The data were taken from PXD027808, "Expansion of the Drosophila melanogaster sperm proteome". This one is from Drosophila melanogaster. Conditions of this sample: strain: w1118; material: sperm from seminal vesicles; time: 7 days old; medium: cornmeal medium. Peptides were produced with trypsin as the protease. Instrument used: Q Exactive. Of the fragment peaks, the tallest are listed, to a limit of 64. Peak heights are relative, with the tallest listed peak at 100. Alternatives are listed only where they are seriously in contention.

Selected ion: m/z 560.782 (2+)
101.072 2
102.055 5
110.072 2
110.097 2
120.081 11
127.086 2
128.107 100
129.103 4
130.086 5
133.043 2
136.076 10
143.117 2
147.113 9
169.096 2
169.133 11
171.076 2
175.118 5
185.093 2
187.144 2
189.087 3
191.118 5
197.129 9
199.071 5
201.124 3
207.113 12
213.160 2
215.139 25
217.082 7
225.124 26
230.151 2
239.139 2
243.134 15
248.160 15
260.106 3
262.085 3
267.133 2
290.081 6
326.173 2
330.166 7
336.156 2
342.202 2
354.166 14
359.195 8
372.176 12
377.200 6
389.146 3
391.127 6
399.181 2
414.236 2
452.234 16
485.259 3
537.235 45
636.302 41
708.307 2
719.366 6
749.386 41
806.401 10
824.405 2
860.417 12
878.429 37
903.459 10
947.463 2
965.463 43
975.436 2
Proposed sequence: [Acetyl]-LSELVC[Carbamidomethyl]ETK
Chance of being right: 0.85
Mods: acetylation on the N-terminus and carbamidomethylation on C6 | Calculated monoisotopic mass: 1119.5482 Da | Explained intensity: 78% | Cleavages seen: 8 of 8 | Protein's organism: Drosophila melanogaster | Measured neutral mass: 1119.549 Da
Peak labels:
102.055: imm. E
128.107: a1
129.103: y1-H2O
130.086: y1-NH3
133.043: imm. C(cam)
147.113: y1
189.087: internal SE-CO
199.071: internal SE-H2O
213.160: internal LV
215.139: a2
217.082: internal SE
225.124: b2-H2O
230.151: y2-H2O
243.134: b2
248.160: y2
260.106: internal VC[Carbamidomethyl]
262.085: internal C[Carbamidomethyl]E-CO
290.081: internal C[Carbamidomethyl]E
330.166: internal SEL
342.202: internal ELV
354.166: b3-H2O
359.195: y3-H2O
372.176: b3
377.200: y3
389.146: internal VC[Carbamidomethyl]E
391.127: internal C[Carbamidomethyl]ET
485.259: b4
537.235: y4
636.302: y5
749.386: y6
860.417: y7-H2O
878.429: y7
965.463: y8